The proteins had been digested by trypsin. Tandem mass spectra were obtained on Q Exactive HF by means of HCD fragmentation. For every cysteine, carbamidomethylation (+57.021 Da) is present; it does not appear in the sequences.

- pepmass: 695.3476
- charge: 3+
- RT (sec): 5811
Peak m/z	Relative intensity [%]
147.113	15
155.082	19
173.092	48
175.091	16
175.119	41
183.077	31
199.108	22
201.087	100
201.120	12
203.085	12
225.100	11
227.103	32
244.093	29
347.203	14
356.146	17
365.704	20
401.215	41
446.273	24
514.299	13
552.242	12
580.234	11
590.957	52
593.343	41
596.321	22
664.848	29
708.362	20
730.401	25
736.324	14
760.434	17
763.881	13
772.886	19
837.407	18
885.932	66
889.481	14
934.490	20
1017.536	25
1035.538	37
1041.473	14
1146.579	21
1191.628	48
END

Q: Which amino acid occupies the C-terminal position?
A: R, that is, arginine.

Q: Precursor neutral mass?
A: It comes to 2083.021 Da, via (m/z − 1.00728) × 3.

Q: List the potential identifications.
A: EALPEESHGVTGFHFVTAR - 99%

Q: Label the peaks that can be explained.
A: {"173.092": "a2", "175.119": "y1", "183.077": "b2-18", "199.108": "internal PE-28", "201.087": "b2", "225.100": "internal SH", "227.103": "internal PE", "347.203": "y3", "356.146": "internal PEE", "365.704": "y6^2+", "446.273": "y4", "580.234": "internal PEESH", "590.957": "y16^3+", "593.343": "y5", "596.321": "y11^2+", "664.848": "y12^2+", "708.362": "y13^2+", "730.401": "y6", "763.881": "y14-18^2+", "772.886": "y14^2+", "837.407": "y15^2+", "885.932": "y16^2+", "934.490": "y8", "1017.536": "y9-18", "1035.538": "y9", "1191.628": "y11"}